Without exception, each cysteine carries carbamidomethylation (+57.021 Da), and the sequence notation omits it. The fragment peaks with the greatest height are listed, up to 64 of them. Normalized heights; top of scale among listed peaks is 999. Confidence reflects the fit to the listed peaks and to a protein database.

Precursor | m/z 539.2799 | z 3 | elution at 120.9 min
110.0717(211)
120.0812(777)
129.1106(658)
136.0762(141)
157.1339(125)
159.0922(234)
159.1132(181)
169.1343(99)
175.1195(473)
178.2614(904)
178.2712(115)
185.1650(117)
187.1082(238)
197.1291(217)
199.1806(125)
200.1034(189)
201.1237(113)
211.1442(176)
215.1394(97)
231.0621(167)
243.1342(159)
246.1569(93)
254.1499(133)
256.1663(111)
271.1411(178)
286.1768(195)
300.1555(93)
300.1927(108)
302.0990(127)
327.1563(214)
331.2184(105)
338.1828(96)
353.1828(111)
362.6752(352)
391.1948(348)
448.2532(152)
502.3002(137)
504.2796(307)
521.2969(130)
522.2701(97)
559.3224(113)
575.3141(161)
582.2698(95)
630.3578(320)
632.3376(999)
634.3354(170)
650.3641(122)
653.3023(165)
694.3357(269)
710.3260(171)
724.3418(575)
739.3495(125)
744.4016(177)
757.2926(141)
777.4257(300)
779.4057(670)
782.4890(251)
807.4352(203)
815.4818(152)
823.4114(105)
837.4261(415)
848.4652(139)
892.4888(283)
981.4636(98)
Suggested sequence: PAFHEAALFGAISER
How sure: 99%
Error: +1.5 ppm | Species: Rhizobium etli | Observed mass: 1614.818 Da | Order not fixed by the main ion series: P1-E5, S13-E14
Interpreted peaks:
m/z 175.1195: y1
m/z 391.1948: y3
m/z 504.2796: y4
m/z 575.3141: y5
m/z 632.3376: y6
m/z 779.4057: y7
m/z 892.4888: y8
m/z 582.2698: b5
m/z 653.3023: b6
m/z 327.1563: b6++
m/z 724.3418: b7
m/z 362.6752: b7++
m/z 837.4261: b8
m/z 201.1237: internal IS
m/z 256.1663: internal AAL
m/z 110.0717: immonium H
m/z 120.0812: immonium F

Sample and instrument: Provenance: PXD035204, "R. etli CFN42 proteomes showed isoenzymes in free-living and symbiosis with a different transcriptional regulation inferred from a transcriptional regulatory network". Source species: Rhizobium etli CFN 42. Recorded for this sample: strain: CFN42; material: free-living cells; setting: free-living culture; time: 6 h growth; medium: minimal medium with ammonium chloride and succinate. Enzymatic digestion was performed using trypsin. Instrument = LTQ; fragmentation = HCD.